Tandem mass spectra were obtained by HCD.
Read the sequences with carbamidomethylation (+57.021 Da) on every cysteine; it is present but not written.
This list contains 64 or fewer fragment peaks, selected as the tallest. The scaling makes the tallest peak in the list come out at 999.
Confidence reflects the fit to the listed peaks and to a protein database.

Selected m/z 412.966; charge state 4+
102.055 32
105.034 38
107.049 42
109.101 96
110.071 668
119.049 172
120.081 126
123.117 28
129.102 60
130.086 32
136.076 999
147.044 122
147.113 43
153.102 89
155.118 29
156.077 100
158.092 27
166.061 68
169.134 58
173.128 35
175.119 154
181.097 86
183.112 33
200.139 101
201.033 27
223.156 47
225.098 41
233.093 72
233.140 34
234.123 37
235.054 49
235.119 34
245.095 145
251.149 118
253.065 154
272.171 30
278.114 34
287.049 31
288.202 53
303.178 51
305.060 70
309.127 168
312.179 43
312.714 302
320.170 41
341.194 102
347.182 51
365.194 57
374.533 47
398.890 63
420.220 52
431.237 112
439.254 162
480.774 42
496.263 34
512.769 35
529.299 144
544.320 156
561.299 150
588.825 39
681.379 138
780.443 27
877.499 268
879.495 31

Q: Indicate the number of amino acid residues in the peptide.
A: Residue count: 13.

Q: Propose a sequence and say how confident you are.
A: YNIHPM(+15.99)PVHLQQR
Assignment confidence: near certain

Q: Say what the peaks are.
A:
immonium H 110.07
immonium Y 136.08
y1-NH3 158.09
y1 175.12
internal IH-CO 223.16
internal HP 235.12
internal PM(+15.99) 245.10
internal IH 251.15
b2 278.11
y2 303.18
y5²⁺ 341.19
internal NIH 365.19
y9³⁺ 374.53
y10³⁺ 420.22
y3 431.24
y7²⁺ 439.25
y8-CH4SO²⁺ 480.77
y8²⁺ 512.77
y9-CH4SO²⁺ 529.30
y4 544.32
y9²⁺ 561.30
y5 681.38
y6 780.44
y7 877.50

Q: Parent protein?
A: GDH/6PGL endoplasmic bifunctional protein (H6PD, O95479), residues 649 to 661.